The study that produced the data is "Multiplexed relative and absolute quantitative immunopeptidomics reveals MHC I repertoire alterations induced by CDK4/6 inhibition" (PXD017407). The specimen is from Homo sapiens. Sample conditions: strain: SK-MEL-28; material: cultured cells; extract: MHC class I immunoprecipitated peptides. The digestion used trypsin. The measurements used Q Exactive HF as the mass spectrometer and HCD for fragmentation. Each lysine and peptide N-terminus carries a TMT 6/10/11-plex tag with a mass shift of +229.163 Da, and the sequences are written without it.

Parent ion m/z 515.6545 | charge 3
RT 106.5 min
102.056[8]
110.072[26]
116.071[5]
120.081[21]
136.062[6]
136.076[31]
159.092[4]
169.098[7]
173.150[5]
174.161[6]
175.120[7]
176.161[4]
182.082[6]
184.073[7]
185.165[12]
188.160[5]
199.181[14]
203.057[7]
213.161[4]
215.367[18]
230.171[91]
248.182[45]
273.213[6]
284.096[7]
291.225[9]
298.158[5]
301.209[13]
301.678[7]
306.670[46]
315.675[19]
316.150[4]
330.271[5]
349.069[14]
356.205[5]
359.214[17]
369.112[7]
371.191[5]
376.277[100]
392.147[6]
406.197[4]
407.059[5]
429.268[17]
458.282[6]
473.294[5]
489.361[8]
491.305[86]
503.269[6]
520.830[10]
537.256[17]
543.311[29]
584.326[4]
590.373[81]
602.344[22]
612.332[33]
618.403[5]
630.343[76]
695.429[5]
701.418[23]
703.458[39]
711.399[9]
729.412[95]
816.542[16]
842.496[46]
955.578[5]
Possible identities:
* AQNSVIIVDK [near certain, 99%]
Modifications: only the fixed ones
Chemical formula: C63[13C]8H123N15[15N]2O20
Theoretical neutral mass: 1543.9339 Da
Error: +5.0 ppm
Matched intensity: 64%
Backbone bonds with an ion: 9 of 9
Source protein: Transferrin receptor protein 1 (TFRC, P02786)
Taxon: Homo sapiens
Precursor neutral mass: 1543.942 Da
Residues whose order the peaks leave open: none
Peak labels:
* 376.277 = y1
* 491.305 = y2
* 590.373 = y3
* 703.458 = y4
* 816.542 = y5
* 301.209 = b1
* 429.268 = b2
* 543.311 = b3
* 630.343 = b4
* 729.412 = b5
* 842.496 = b6
* 955.578 = b7
* 473.294 = y2-18
* 612.332 = b4-18
* 711.399 = b5-18
* 273.213 = a1
* 602.344 = a4
* 701.418 = a5
* 185.165 = internal VI-28
* 213.161 = internal VI
* 230.171 = cleaved tag